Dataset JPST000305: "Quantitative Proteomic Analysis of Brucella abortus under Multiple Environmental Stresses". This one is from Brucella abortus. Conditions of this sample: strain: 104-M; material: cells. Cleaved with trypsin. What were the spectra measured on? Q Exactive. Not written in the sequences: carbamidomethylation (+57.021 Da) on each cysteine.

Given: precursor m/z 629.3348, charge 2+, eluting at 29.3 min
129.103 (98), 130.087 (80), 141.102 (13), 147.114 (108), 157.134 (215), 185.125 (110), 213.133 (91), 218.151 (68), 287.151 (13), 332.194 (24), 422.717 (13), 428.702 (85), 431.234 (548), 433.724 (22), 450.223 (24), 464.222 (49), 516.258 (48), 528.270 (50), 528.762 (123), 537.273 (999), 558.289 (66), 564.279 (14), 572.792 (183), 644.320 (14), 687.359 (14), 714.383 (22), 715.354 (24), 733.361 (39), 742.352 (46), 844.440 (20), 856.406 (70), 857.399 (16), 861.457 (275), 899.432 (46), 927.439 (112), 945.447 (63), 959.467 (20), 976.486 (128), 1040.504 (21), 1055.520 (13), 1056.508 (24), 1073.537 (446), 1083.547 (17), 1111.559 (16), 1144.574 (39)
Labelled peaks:
y1-H2O+: 129.103
y1-NH3+: 130.087
y1+: 147.114
a2+: 157.134
b2+: 185.125
y2+: 218.151
y3+: 332.194
y7-NH3++: 422.717
y7++: 431.234
internal PDFR: 516.258
y9-H2O++: 528.270
y9-NH3++: 528.762
y9++: 537.273
y5+: 558.289
y10-NH3++: 564.279
y10++: 572.792
y6+: 714.383
internal PDFRPE: 742.352
y7-NH3+: 844.440
y7+: 861.457
y8-NH3+: 959.467
y8+: 976.486
y9-H2O+: 1055.520
y9-NH3+: 1056.508
y9+: 1073.537
b10+: 1111.559
y10+: 1144.574
Shortlist:
1. LAPDFRPENAK 0.99
Modified residues: none; Chemical formula: C56H88N16O17; Calculated mass: 1256.6513 Da; Mass error: +2.9 ppm; Bonds covered: 9 of 10; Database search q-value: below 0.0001; Source protein: Valine--tRNA ligase (valS, Q57DG5); Protein positions: 622-632; Measured neutral mass: 1256.655 Da; Order taken from the database: P7-E8